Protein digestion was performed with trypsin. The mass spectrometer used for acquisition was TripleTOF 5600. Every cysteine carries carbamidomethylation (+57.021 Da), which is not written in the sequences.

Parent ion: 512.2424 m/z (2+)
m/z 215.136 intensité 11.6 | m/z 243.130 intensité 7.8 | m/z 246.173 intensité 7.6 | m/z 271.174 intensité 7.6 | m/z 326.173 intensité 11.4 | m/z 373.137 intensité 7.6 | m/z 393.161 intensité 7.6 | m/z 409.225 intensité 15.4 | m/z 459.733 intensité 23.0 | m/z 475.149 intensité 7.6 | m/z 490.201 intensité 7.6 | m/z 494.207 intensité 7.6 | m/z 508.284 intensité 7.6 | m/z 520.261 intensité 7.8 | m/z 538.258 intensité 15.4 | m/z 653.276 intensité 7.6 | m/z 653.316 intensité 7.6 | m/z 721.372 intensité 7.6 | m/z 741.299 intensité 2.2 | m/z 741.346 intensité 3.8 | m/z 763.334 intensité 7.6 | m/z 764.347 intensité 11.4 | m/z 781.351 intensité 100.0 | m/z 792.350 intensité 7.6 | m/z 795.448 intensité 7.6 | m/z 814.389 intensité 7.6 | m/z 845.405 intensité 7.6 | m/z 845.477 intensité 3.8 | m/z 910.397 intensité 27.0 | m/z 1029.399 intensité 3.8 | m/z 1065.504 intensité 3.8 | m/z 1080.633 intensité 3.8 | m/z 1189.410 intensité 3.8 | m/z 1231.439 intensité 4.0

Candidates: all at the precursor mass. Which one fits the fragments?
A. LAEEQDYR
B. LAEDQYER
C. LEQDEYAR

LEQDEYAR, option C. Tally of matched b and y ions: 1 for A, 1 for B and 6 for C.

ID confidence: 0.99
Identified fragments:
ion	m/z
a_2	215.14
b_2	243.13
EQD internal	373.14
y_3	409.23
y_4-H2O	520.26
y_4	538.26
y_5	653.28
y_6-H2O	763.33
y_6	781.35
y_7	910.40